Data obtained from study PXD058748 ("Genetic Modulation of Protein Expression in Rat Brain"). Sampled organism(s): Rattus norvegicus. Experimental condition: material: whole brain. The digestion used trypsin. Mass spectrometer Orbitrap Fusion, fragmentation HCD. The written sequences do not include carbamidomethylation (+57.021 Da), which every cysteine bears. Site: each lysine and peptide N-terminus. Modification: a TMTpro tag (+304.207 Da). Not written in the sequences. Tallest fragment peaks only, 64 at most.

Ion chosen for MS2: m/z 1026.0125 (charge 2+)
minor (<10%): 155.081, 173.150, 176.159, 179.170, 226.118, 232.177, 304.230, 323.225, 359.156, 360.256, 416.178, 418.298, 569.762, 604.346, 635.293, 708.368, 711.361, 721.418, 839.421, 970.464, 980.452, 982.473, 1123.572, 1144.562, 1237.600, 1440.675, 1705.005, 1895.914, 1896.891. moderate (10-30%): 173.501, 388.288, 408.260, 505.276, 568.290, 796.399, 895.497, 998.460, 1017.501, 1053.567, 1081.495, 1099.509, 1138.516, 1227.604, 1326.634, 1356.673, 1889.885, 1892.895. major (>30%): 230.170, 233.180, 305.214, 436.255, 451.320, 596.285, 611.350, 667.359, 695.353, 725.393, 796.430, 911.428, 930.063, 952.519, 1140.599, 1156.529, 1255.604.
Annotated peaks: y1 at 451.320, y2 at 611.350, y3 at 725.393, y4 at 796.430, y5 at 895.497, y6 at 952.519, y7 at 1053.567, y8 at 1140.599, y10 at 1356.673, b1 at 436.255, b2 at 596.285, b3 at 695.353, b4 at 796.399, b5 at 911.428, b6 at 998.460, b7 at 1099.509, b8 at 1156.529, b9 at 1255.604, b10 at 1326.634, b11 at 1440.675, y3-NH3 at 708.368, y8-NH3 at 1123.572, b6-H2O at 980.452, b7-H2O at 1081.495, b8-H2O at 1138.516, a1 at 408.260, a2 at 568.290, a3 at 667.359, a6 at 970.464, a9 at 1227.604, precursor-NH3(2+) at 1017.501, whole tag at 305.214
Candidate: MCVTDSTGVANCK
Estimated confidence: 99%
Modified residues: only the fixed ones
Formula: C71[13C]14H145N19[15N]4O28S3
Share of listed intensity explained: 73%
Bond coverage: 12 of 12
Protein: Claudin 10 (Predicted), isoform CRA_a (Cldn10, A6HUG9)
Protein positions: 107-119
Measured neutral mass: 2050.010 Da
Order not shown by the fragments: none